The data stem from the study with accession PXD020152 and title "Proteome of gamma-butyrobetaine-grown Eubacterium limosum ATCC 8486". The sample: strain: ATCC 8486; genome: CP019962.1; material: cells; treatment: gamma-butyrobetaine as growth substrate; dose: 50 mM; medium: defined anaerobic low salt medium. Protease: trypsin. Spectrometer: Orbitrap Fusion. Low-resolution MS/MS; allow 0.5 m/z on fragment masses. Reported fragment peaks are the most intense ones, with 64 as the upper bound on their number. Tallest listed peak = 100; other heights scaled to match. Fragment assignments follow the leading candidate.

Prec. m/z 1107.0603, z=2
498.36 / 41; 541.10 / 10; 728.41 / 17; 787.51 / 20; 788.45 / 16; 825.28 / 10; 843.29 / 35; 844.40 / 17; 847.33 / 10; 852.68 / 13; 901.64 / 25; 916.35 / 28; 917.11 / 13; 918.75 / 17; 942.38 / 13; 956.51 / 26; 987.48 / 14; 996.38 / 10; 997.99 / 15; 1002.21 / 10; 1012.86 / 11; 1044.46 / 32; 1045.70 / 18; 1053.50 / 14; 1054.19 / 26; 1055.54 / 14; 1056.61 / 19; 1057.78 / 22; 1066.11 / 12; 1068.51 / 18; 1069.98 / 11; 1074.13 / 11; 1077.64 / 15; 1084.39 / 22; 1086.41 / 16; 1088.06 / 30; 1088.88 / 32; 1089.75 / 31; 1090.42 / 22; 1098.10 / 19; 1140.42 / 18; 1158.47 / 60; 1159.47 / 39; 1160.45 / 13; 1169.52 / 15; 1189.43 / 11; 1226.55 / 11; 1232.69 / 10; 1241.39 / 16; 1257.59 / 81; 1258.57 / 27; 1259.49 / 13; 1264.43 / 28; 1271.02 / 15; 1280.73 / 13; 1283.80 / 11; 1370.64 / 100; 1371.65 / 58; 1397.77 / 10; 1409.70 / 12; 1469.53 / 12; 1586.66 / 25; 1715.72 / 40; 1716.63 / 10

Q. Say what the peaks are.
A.
1370.64: y12
1257.59: y11
1158.47: y10
1371.65: y12+i
498.36: y4
1715.72: b16
1159.47: y10+i
843.29: b8
1044.46: y9
916.35: y7
1258.57: y11+i
956.51: b9
1586.66: b15
787.51: y6
1098.10: prec-H2O(2+)
844.40: b8+i
1169.52: b11
1055.54: b10
987.48: y8
1409.70: b14-NH3
1226.55: b12
1716.63: b16+i
825.28: b8-H2O

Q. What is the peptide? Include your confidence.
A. IDAEVDTVIVNGAEC[+57.0215]EPLLR, probability 0.99

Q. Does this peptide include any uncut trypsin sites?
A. No site was missed.

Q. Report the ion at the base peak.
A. The peak at m/z 1370.64 comes from y12, that is, the last 12 residues (IVNGAECEPLLR), charge 1+.

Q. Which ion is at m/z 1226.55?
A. The ion b12 accounts for m/z 1226.55: the first 12 residues (IDAEVDTVIVNG), charge 1+.